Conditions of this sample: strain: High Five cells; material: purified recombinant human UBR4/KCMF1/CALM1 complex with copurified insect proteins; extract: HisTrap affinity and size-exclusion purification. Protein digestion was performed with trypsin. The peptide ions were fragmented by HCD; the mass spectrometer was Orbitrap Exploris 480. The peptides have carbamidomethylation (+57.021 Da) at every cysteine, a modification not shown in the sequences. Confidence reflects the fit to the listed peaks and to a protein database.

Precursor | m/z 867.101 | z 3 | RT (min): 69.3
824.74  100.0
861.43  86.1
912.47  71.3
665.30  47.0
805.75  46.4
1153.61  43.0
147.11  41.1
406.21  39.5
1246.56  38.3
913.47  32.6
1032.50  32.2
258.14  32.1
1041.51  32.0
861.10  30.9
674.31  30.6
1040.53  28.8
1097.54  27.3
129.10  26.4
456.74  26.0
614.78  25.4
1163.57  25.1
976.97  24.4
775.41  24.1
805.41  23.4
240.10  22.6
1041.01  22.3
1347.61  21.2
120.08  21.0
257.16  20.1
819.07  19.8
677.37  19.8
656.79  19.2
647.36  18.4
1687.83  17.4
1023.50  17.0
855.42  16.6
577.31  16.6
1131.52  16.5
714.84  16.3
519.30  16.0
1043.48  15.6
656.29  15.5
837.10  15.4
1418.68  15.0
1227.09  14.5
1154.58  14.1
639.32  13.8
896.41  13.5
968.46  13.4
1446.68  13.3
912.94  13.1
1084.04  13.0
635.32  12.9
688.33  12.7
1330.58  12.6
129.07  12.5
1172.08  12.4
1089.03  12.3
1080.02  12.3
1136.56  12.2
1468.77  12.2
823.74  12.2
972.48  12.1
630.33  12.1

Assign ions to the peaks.
y1 147.11; y3 406.21; y4 519.30; y5 647.36; y6 775.41; y7 912.47; y7++ 456.74; y8 1040.53; y9 1153.61; y9++ 577.31; y11++ 677.37; y12 1468.77; y16++ 972.48; y19++ 1136.56; y20++ 1172.08; b10 1131.52; b11 1246.56; b12 1347.61; b12++ 674.31; b13 1446.68; b15 1687.83; b16++ 912.94; b17++ 976.97; b18++ 1041.01; b19++ 1097.54; b21++ 1227.09; y1-H2O 129.10; y2-H2O 257.16; y2-NH3 258.14; y5-NH3 630.33; y8-NH3 1023.50; y20-NH3++ 1163.57; b2-NH3 240.10; b6-NH3 639.32; b8-NH3 896.41; b9-NH3 1043.48; b11-H2O++ 614.78; b12-NH3 1330.58; b12-H2O++ 665.30; b13-H2O++ 714.84; b17-NH3++ 968.46; b18-NH3++ 1032.50; b19-NH3++ 1089.03; a13 1418.68; precursor-H2O+++ 861.10; precursor-NH3+++ 861.43; F immonium 120.08; b18++ iso1 1041.51

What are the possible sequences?
QQAARTPCFADTVLQHQQIMQK (prob. 0.99)

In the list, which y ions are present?
y1, y3, y4, y5, y6, y7, y8, y9, y11, y12, y16, y19 and y20.

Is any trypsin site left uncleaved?
Missed after R5; count 1.

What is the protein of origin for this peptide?
LOW QUALITY PROTEIN: baculoviral IAP repeat-containing protein 6-like (LOC113492500, A0A7E5VBV7), residues 2583 to 2604 (other genes whose proteins hold it: 1).

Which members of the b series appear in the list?
b10, b11, b12, b13, b15, b16, b17, b18, b19 and b21.